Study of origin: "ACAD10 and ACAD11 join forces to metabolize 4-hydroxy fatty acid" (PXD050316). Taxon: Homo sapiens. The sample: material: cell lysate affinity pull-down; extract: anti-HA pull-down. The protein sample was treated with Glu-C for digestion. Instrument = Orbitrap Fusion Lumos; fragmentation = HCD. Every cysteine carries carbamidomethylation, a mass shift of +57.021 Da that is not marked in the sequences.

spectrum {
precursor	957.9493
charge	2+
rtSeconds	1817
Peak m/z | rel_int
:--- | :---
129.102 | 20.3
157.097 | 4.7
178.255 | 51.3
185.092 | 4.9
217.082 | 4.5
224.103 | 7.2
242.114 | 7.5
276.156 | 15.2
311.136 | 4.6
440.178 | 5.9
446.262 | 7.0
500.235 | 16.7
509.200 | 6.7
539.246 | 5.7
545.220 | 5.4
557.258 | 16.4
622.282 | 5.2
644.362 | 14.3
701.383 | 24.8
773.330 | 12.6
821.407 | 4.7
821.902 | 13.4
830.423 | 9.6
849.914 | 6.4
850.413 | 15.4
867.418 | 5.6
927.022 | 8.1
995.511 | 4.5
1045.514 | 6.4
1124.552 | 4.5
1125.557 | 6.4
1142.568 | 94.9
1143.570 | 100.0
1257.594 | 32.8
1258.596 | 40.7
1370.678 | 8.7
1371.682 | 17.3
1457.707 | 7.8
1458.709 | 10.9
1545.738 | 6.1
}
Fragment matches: 276.156 [y2], 446.262 [y4], 644.362 [y6], 701.383 [y7], 830.423 [y8], 1045.514 [y10], 1142.568 [y11], 1257.594 [y12], 1370.678 [y13], 1457.707 [y14], 821.407 [y16²⁺], 849.914 [y17²⁺], 217.082 [b2], 545.220 [b6], 773.330 [b8], 1124.552 [y11-H2O], 440.178 [b5-H2O], 157.097 [internal-PS-CO], 185.092 [internal-PS], 224.103 [internal-GPS-H2O], 242.114 [internal-GPS], 500.235 [internal-PSSLD], 1143.570 [y11 iso1], 1258.596 [y12 iso1], 1458.709 [y14 iso1]
Match: SEGPSSLDPSQEGPTGLKE
Probability: 0.99
Other possibilities: nothing close
Modified residues: none
Precursor error: -0.7 ppm
Protein: Sequestosome-1 (SQSTM1, Q13501)
Species: Homo sapiens
Neutral mass: 1913.884 Da